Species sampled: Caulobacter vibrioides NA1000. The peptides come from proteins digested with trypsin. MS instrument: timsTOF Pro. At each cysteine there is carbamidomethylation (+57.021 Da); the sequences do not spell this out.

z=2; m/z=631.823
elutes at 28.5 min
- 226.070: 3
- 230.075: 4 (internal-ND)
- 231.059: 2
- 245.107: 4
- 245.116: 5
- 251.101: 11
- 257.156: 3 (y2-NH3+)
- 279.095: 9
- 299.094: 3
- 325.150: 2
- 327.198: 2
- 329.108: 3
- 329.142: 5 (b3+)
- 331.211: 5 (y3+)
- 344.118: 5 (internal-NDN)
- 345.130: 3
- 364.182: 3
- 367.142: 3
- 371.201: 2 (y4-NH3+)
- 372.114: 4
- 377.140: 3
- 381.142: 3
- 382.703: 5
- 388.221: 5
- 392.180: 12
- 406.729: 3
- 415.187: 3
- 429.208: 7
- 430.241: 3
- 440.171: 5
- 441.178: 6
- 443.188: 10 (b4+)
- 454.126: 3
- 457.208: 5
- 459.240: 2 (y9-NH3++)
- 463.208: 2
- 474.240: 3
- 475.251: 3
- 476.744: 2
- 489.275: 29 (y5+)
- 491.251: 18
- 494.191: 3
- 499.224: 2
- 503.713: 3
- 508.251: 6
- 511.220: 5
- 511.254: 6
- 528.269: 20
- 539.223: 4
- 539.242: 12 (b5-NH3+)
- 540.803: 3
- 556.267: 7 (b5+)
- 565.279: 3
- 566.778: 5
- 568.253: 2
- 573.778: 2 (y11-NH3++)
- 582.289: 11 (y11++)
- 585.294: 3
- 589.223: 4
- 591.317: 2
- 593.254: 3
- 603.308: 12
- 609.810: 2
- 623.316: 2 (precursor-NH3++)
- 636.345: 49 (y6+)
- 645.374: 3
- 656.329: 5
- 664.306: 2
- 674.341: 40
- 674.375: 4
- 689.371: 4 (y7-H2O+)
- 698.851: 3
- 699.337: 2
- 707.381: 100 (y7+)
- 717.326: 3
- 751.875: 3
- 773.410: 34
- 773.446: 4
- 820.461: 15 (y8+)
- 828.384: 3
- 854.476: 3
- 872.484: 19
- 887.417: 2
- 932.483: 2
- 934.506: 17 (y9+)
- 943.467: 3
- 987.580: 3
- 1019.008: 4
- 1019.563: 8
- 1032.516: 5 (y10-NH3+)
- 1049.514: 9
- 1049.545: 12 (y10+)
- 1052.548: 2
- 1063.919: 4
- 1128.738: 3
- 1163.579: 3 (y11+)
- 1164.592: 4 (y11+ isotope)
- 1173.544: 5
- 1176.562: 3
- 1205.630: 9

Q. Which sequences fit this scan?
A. VNDNLAFTGGVR
Estimated confidence: 0.99

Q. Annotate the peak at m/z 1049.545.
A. The annotation at m/z 1049.545 is y10+, which stands for the last 10 residues (DNLAFTGGVR), charge 1+.

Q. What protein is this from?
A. TonB-dependent receptor (CCNA_02910, A0A0H3CBS1), residues 928 to 939.